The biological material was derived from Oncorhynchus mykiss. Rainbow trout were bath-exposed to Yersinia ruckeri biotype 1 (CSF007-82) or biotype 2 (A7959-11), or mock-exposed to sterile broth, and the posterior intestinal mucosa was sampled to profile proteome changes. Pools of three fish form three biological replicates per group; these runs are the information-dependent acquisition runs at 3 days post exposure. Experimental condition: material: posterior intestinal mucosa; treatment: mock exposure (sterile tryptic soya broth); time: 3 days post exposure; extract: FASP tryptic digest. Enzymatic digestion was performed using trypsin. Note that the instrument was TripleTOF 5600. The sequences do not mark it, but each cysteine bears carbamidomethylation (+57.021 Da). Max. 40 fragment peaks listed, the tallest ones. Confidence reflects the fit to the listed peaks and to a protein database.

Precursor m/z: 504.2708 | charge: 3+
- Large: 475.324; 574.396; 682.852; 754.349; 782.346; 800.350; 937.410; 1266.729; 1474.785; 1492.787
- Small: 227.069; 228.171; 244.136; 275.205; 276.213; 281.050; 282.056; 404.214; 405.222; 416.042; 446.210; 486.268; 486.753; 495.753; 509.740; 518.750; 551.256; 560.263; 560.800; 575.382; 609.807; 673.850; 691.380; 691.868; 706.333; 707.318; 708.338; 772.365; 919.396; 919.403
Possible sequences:
1) EDSSRPGAHVTVKK | 99%
Modified residues: none | Molecular formula: C63H107N21O22 | Calculated mass: 1509.7900 Da | Precursor mass error: +0.4 ppm | Intensity explained: 44% | Bond coverage: 7 of 13 | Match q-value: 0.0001 | Measured neutral mass: 1509.791 Da | Residues whose order the peaks leave open: S3-A8, T11-V12
Peaks accounted for: 782.346 = b(8)-H2O; 1266.729 = y(12); 574.396 = y(5); 682.852 = b(13)²⁺; 475.324 = y(4); 937.410 = b(9); 800.350 = b(8); 919.403 = b(9)-H2O; 691.380 = y(13)²⁺; 509.740 = b(10)-H2O²⁺; 560.263 = b(11)-H2O²⁺; 228.171 = int. VK; 227.069 = b(2)-H2O; 275.205 = y(2); 518.750 = b(10)²⁺; 609.807 = b(12)-H2O²⁺; 673.850 = b(13)-H2O²⁺